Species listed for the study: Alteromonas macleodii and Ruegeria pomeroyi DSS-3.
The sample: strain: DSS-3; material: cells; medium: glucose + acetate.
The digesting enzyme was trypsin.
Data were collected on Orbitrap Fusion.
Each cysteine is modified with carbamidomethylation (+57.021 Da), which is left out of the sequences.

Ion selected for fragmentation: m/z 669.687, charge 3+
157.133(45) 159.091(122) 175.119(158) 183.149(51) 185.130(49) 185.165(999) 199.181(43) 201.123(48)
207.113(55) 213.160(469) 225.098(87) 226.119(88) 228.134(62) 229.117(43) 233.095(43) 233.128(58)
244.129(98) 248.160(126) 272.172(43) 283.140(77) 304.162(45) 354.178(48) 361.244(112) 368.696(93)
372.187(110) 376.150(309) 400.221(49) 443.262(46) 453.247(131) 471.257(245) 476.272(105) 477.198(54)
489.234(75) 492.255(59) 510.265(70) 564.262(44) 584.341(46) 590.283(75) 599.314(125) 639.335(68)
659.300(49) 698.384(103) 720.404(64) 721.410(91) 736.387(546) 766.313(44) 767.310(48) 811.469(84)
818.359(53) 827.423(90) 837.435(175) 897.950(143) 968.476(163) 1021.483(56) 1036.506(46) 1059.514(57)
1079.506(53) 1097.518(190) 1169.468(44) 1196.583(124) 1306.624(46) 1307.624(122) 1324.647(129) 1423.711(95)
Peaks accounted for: y2 248.160, y3 361.244, y4 476.272, y5 639.335, y6 736.387, y6²⁺ 368.696, y7 837.435, y8 968.476, y9 1097.518, y10 1196.583, y11 1324.647, y12 1423.711, y16²⁺ 897.950, b2 213.160, b6 584.341, b8 811.469, y9-H2O 1079.506, y10-NH3²⁺ 590.283, y11-H2O 1306.624, y11-NH3 1307.624, a2 185.165, internal LA-CO 157.133, internal LA 185.130, internal VE-CO 201.123, internal VQ 228.134, internal VE 229.117, internal MT 233.095, internal DK 244.129, internal AGDK 372.187, internal PYD 376.150, internal GDKV 400.221, internal DKVQ 471.257, internal TPYD 477.198, internal PYDL 489.234
Interpretation: VLAGDKVQVEMTPYDLTK, probability 0.99
PTMs: none
Chemical formula: C89H147N21O29S
Theoretical neutral mass: 2006.0394 Da
Intensity explained: 71%
Cleavages seen: 12 of 17
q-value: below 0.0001
Source protein: Translation initiation factor IF-1 (infA, Q5LLF0)
Position in protein: 47-64
Organism: Ruegeria pomeroyi
Neutral mass: 2006.039 Da
Residues the ladder does not order: V1-L2, A3-K6, T17-K18